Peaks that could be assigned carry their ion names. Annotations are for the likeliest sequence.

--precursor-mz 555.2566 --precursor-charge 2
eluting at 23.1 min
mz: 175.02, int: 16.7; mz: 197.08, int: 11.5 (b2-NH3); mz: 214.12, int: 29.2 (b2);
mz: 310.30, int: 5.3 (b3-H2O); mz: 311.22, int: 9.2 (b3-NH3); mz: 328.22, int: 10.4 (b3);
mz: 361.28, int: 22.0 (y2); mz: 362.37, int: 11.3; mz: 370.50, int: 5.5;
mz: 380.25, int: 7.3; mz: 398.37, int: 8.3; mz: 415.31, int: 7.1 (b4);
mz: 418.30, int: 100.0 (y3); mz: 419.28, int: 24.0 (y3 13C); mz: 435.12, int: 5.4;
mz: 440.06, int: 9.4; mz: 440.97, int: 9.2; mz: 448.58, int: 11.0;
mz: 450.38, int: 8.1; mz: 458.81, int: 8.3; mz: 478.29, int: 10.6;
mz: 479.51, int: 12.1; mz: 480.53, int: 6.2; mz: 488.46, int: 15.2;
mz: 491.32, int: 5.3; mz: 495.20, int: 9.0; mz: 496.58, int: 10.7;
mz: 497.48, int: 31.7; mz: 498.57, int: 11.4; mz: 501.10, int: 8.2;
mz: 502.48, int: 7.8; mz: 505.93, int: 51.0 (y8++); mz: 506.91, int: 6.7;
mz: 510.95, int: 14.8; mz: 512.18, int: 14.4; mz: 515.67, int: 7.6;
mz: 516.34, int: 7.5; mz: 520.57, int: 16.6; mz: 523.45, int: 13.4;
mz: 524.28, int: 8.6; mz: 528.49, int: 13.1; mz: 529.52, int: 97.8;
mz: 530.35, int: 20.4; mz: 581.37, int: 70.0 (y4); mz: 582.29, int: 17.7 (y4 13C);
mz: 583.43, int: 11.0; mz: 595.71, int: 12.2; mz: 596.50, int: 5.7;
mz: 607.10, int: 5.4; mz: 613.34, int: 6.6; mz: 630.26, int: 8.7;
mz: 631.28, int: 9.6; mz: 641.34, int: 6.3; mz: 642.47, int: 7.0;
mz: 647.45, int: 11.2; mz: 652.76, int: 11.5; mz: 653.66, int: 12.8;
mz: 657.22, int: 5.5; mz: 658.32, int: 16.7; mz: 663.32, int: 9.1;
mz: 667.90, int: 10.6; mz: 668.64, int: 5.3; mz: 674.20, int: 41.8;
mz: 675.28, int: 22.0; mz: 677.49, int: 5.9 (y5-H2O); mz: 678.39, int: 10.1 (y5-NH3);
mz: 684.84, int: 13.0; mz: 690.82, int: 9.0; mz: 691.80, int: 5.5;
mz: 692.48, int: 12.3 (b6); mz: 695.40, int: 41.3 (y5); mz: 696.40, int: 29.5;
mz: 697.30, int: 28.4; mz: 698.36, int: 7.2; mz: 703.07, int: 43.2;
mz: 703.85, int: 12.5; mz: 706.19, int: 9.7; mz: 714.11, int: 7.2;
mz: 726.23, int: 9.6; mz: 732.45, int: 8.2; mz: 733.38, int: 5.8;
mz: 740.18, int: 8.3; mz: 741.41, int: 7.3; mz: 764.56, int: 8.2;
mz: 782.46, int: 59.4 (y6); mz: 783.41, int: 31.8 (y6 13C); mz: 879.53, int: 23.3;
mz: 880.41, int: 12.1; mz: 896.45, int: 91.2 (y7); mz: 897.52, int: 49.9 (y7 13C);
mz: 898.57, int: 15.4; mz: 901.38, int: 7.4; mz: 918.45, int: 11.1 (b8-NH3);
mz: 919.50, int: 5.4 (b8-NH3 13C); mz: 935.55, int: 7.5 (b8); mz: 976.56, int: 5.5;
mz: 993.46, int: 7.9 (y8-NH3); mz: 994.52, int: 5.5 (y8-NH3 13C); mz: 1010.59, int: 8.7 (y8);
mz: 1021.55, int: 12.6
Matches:
* VNNSNYGWR (0.99)
Backbone bonds with an ion: 8 of 8 | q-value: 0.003 | Termini: one end was not made by the enzyme | Residues the ladder does not order: none

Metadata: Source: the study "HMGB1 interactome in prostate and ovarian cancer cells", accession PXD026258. The sample is from Homo sapiens. Recorded for this sample: strain: PC-3; material: cancer cells; treatment: anti-THOC5 immunoprecipitation. Enzyme used for proteolysis: trypsin. Mass spectrometer LTQ Orbitrap Velos, fragmentation CID. Low-resolution MS/MS; allow 0.5 m/z on fragment masses.